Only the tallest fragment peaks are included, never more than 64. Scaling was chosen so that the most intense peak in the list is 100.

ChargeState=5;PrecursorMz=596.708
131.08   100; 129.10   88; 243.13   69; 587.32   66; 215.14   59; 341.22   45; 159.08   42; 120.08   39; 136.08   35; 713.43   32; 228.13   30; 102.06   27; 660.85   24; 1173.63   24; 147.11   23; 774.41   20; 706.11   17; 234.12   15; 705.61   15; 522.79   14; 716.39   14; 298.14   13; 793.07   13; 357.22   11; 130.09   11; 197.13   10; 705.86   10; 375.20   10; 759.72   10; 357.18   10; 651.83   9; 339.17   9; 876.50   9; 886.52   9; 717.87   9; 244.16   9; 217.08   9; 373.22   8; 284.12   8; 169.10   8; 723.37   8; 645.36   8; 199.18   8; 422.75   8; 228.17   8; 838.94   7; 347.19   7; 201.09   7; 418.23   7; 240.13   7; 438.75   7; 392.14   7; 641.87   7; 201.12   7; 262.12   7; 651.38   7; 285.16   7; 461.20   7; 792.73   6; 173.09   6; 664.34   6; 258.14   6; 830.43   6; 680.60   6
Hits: {"[Carbamyl]-NPPYDKGAFRIEINFPAEYPFKPPK as its M+1 isotope": 0.55, "[Carbamyl]-N[Deamidated]PPYDKGAFRIEINFPAEYPFKPPK": 0.30}
Observed mass: 2978.504 Da (M+1 peak)
Interpreted peaks, taking the likeliest candidate: y1-H2O 129.10, y10^2 587.32, y3 341.22, imm. F 120.08, imm. Y 136.08, y6 713.43, imm. E 102.06, y11^2 660.85, y10 1173.63, y1 147.11, y13^2 774.41, PAE internal 298.14, y6^2 357.22, y1-NH3 130.09, INF internal 375.20, EIN internal 357.18, b11^2 651.83, EIN-H2O internal 339.17, y7 876.50, y12^2 717.87, y2 244.16, PFK internal 373.22, y14^2 838.94, y7^2 438.75, PAEY internal 461.20, y14-NH3^2 830.43

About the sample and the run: Sample origin: Homo sapiens. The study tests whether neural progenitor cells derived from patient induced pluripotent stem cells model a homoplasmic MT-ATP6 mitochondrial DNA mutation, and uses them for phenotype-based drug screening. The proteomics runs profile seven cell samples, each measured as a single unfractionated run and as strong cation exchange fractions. Conditions of this sample: method: strong cation exchange fractionation; extract: strong cation exchange peptide fraction; fraction: SCX fraction 5. The peptide ions were fragmented by HCD.